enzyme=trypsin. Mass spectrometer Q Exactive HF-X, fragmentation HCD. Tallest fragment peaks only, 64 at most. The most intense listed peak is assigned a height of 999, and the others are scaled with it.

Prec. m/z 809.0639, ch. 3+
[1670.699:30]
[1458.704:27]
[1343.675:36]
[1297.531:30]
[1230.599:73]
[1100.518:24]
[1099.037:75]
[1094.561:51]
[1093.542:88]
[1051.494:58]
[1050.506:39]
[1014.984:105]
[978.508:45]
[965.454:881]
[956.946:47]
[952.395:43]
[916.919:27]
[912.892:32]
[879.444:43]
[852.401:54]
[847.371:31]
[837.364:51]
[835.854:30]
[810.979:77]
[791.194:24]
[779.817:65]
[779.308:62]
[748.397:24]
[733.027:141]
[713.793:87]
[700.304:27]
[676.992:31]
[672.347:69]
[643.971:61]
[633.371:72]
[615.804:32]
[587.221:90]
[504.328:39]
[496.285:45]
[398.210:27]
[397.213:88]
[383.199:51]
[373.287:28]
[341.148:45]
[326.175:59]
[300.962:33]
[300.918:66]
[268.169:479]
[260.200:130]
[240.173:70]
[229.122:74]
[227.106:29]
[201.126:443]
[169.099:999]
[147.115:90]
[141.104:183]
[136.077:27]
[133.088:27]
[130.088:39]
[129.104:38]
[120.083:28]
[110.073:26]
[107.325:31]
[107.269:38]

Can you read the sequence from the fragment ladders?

Taking the precursor at m/z 809.0639 with its charge of 3+, we get a neutral mass of 2424.170 Da.

y ions read from the C-terminal end; the starting point is water plus a proton (19.018):
y1 147.115: +128.097 = K
y2 260.200: +113.085 = L/I
y3 373.287: +113.087 = L/I
y4 504.328: +131.041 = M
y5 633.371: +129.043 = E
y6 748.397: +115.026 = D
y7 879.444: +131.047 = M
y8 978.508: +99.064 = V
y9 1093.542: +115.034 = D
y10 1230.599: +137.057 = H
y11 1343.675: +113.076 = L/I
y12 1458.704: +115.029 = D
Whole peptide (MH+) minus the last y ion: 966.47 = an open gap

b series, N-terminal residue first, counted from a proton (1.007):
b2 229.122: +228.115 = a mass that would fit D + L/I, or E + V
b3 326.175: +97.053 = P
b4 397.213: +71.038 = A
b5 496.285: +99.072 = V

Joining the ladders at b 496.285 and y 1458.704: 471.20 = an open gap

Combined: <gap 228.115>PAV<gap 471.20>DLHDVMDEMLLK. These steps give only the mass of each gap. Mass does not tell L from I, so L stands for either.

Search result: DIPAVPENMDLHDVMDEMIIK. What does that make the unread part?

DI accounts for the 228.115 gap (calc. 228.111).
PENM accounts for the 471.20 gap (calc. 471.179).
Calculated mass 2424.138 Da; observed 2424.170 Da.

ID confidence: 99%
Annotated peaks: [(110.073, "imm. H"), (129.104, "y1-H2O"), (130.088, "y1-NH3"), (141.104, "internal PA-CO"), (147.115, "y1"), (169.099, "internal PA"), (201.126, "a2"), (227.106, "internal PE"), (229.122, "b2"), (260.200, "y2"), (268.169, "internal PAV"), (326.175, "b3"), (341.148, "internal PEN"), (373.287, "y3"), (397.213, "b4"), (496.285, "b5"), (504.328, "y4"), (587.221, "internal PENMD"), (615.804, "y10^2"), (633.371, "y5"), (672.347, "y11^2"), (700.304, "internal PENMDL"), (733.027, "y19^3"), (748.397, "y6"), (852.401, "y14^2"), (879.444, "y7"), (916.919, "y15^2"), (956.946, "y16-NH3^2"), (965.454, "y16^2"), (978.508, "y8"), (1014.984, "y17^2"), (1050.506, "y18^2"), (1093.542, "y9"), (1099.037, "y19^2"), (1230.599, "y10"), (1343.675, "y11"), (1458.704, "y12")]